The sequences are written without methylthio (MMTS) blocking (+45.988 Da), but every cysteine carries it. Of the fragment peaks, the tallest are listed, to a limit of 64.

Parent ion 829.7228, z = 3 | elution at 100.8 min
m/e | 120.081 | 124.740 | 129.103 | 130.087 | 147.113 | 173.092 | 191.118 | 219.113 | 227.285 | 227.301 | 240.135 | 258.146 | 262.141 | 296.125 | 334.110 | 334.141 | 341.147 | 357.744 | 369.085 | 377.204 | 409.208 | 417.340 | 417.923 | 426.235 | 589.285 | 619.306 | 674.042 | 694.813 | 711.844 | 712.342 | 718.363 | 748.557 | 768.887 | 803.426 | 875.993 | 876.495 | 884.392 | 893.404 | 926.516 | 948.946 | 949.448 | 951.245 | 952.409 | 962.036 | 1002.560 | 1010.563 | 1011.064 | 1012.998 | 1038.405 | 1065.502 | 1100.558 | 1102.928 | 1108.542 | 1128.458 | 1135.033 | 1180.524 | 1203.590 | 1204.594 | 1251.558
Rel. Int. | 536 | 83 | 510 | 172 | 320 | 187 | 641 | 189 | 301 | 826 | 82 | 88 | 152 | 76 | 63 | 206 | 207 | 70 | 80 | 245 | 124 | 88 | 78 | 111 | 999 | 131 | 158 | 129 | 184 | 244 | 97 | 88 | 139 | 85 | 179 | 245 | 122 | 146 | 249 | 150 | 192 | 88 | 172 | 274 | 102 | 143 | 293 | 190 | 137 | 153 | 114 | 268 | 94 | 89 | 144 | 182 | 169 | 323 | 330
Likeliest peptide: AFDEKLFTFHADICTLPDTEK
Confidence in the match: 99%
Formula: C112H167N25O35S2 | Calculated monoisotopic mass: 2486.1498 Da | Mass error: -1.3 ppm | Bonds covered: 13 of 20 | From protein: Albumin (ALB, P02769) | Position in protein: 524-544 | Species: Bos taurus | Observed mass: 2486.147 Da
What each peak is: 120.081: imm(F); 129.103: y1-H2O; 130.087: y1-NH3; 147.113: y1; 191.118: a2; 219.113: b2; 258.146: y2-H2O; 334.141: b3; 377.204: y3; 589.285: y5; 694.813: y12 2+; 711.844: b12 2+; 712.342: b12 2+ isotope; 884.392: b15-H2O 2+; 893.404: b15 2+; 948.946: y16 2+; 949.448: y16 2+ isotope; 952.409: y8; 1012.998: y17 2+; 1065.502: y9; 1135.033: y19 2+; 1180.524: y10; 1251.558: y11

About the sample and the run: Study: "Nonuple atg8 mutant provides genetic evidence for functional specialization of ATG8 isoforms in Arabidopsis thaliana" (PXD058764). Organism: Arabidopsis thaliana. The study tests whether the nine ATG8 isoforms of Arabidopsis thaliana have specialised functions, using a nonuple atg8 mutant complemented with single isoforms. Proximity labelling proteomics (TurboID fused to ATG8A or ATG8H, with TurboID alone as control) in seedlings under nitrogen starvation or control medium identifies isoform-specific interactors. Sample details: strain: Col-0; material: seedlings, 7-day-old; extract: streptavidin pull-down of biotinylated proteins, on-bead trypsin digest. Proteins were subjected to digestion with trypsin. The spectra come from Orbitrap Exploris 480, and fragmentation was by HCD.